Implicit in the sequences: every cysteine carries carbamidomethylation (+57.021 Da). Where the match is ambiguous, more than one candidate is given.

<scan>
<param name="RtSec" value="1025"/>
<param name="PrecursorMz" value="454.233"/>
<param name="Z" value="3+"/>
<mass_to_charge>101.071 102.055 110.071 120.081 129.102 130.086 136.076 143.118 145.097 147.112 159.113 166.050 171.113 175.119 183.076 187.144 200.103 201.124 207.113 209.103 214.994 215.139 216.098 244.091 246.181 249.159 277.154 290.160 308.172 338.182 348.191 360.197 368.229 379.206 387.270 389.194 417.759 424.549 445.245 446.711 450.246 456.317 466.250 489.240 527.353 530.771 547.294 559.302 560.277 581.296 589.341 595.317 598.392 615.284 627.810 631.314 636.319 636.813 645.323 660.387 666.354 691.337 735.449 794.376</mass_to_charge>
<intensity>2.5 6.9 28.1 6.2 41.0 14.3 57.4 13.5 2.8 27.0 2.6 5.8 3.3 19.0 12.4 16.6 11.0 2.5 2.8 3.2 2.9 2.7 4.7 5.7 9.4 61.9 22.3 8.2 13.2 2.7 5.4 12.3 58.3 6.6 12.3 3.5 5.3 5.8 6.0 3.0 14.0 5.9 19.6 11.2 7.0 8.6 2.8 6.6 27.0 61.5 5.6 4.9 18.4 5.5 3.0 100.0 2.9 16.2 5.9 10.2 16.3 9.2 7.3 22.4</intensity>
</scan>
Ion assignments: 175.119 = y1 +R; 387.270 = y3 +LV; 466.250 = y8 2+; 530.771 = y9 2+ +E; 581.296 = y10 2+ +T; 645.323 = y11 2+ +Q; 200.103 = b2 +AQ; 636.319 = y11-H2O 2+; 636.813 = y11-NH3 2+; 183.076 = b2-NH3; 101.071 = imm. Q; 102.055 = imm. E
Possible sequences:
* AQTETRDGDLVR (99%)
Modifications: none
Molecular formula: C54H93N19O22
Monoisotopic mass: 1359.6743 Da
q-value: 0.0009
From protein: Uncharacterized protein (100122638, A0A7M7QGX3)
Location: 99-110
Precursor neutral mass: 1359.677 Da

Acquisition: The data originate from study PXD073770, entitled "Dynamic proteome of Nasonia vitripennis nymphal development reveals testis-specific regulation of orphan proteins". Taxon: Nasonia vitripennis. The protease here was trypsin. For these measurements the instrument was Q Exactive HF.